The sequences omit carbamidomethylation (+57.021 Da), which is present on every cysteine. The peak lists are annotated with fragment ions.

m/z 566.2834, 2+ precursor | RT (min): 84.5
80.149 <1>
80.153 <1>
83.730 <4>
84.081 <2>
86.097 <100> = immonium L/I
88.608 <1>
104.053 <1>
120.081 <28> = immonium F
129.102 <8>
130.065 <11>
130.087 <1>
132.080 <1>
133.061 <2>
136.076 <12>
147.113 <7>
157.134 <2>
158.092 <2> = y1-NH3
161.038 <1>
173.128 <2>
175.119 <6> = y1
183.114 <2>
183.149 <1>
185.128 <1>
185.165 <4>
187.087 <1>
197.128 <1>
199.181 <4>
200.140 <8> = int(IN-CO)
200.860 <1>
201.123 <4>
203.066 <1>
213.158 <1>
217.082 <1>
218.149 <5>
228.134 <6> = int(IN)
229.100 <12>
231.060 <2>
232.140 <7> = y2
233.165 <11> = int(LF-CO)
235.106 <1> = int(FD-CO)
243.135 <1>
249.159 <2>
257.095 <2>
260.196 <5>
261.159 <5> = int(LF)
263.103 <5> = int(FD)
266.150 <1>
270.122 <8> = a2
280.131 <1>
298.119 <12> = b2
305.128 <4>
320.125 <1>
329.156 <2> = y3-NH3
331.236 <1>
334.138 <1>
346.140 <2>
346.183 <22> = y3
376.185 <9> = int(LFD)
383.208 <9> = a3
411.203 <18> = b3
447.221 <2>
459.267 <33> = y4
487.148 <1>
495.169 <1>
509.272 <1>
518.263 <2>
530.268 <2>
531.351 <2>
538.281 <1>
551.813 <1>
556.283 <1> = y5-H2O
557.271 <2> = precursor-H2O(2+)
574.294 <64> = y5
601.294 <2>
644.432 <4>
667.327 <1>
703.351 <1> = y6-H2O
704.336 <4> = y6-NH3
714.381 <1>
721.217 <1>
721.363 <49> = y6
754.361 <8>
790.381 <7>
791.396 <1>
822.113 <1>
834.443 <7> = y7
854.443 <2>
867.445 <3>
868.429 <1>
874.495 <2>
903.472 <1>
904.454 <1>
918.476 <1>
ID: [Gln->pyro-Glu]-QWLFDINGR [near certain]
Precursor error: +1.2 ppm
Bond coverage: 7 of 8
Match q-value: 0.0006
Species: Psylliodes chrysocephalus
Measured neutral mass: 1130.552 Da
Order taken from the database: Q1-W2

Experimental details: The sample was sourced from Psylliodes chrysocephalus. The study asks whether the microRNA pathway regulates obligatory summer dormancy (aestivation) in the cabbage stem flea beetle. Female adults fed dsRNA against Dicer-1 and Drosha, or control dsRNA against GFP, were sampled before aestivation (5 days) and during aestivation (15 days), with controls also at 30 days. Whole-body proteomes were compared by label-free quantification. Experimental condition: material: whole body, adult females (pool of 4). Proteins were cut into peptides with trypsin. Which instrument and fragmentation? Q Exactive and HCD.